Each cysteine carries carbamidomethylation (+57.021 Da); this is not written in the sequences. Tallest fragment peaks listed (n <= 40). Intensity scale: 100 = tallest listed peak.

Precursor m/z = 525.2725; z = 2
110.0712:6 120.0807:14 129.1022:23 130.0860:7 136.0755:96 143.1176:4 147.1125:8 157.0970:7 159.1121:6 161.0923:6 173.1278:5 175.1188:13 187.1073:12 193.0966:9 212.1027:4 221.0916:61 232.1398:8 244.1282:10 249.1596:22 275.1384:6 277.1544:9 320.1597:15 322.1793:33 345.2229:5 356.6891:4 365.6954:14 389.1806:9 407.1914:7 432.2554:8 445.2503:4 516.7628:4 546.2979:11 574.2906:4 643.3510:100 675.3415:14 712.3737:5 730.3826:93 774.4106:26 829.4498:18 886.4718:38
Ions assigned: y6 (643.3510), Y immonium (136.0755), y7 (730.3826), b2 (221.0916), y9 (886.4718), y6^2 (322.1793), int GV-CO (129.1022), y8 (829.4498), b3 (320.1597), y7^2 (365.6954), y1 (175.1188), int VS (187.1073), y5 (546.2979), int GVS (244.1282), a2 (193.0966), b4-H2O (389.1806), y4 (432.2554), y2 (232.1398), b4 (407.1914), int GV (157.0970), int VS-CO (159.1121), y3 (345.2229), y7-H2O (712.3737), parent-NH3^2 (516.7628), int PN (212.1027), y7-H2O^2 (356.6891)
Peptide: YGVSPNSIGR
Certainty: 0.99
PTMs: none
Calculated monoisotopic mass: 1048.5302 Da
Precursor error: +0.3 ppm
Explained intensity: 82%
Bonds covered: 9 of 9
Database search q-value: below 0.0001
Residues the ladder does not order: none

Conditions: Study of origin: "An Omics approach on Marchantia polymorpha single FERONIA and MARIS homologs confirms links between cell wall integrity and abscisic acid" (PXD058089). Sampled organism(s): Marchantia polymorpha. The study compares Marchantia polymorpha knock-down mutants of the FERONIA homolog (Mpfer-1) and the MARIS homolog (Mpmri-1) with wild-type Tak-1 and Tak-2 by transcriptomics and proteomics. It asks how these cell wall integrity components regulate defense and abscisic acid responses. Cleaved with trypsin. Spectra were acquired by HCD fragmentation; the instrument was Q Exactive Plus.